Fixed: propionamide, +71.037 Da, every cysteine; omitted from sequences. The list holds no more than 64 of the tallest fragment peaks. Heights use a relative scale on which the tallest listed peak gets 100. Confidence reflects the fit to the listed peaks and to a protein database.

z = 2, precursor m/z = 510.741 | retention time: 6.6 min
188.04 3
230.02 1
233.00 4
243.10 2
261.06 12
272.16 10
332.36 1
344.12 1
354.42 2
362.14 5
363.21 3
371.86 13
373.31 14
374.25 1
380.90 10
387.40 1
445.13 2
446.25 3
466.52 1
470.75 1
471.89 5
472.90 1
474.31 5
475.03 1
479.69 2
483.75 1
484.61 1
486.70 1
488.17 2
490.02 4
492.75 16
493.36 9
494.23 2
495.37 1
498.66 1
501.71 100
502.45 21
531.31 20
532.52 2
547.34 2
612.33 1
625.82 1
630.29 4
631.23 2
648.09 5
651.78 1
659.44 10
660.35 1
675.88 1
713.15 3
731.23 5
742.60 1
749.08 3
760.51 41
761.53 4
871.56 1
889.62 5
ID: METQGTTPR
Confidence: 0.99
Mods: none; Theoretical neutral mass: 1019.4706 Da; Backbone bonds with an ion: 7 of 8; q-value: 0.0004; Protein's organism: Eubacterium maltosivorans; Precursor neutral mass: 1019.467 Da; Stretches of unproven order: P8-R9
Fragment annotation:
y2	272.16
y3	373.31
y4	474.31
y5	531.31
y6	659.44
y7	760.51
y7(2+)	380.90
y8	889.62
b2	261.06
b3	362.14
b4	490.02
b6	648.09
y7-H2O(2+)	371.86
b6-H2O	630.29
b7-H2O	731.23
a2	233.00
p-H2O(2+)	501.71
y3 13C	374.25
y6 13C	660.35
y7 13C	761.53

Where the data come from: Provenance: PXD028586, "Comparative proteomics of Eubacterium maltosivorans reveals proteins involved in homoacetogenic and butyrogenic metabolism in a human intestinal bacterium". Sampled organism(s): Eubacterium maltosivorans. Eubacterium maltosivorans, a human intestinal acetogen, was grown on lactate plus acetate, on H2/CO2, or on glucose to find proteins involved in lactate use and in the Wood-Ljungdahl pathway. Cell proteomes from each growth condition (three biological replicates each) were compared. Sample conditions: material: cells; time: late exponential phase. Protease for the digest: trypsin. These are CID spectra acquired on LTQ Orbitrap. Fragment m/z values are accurate only to about 0.5.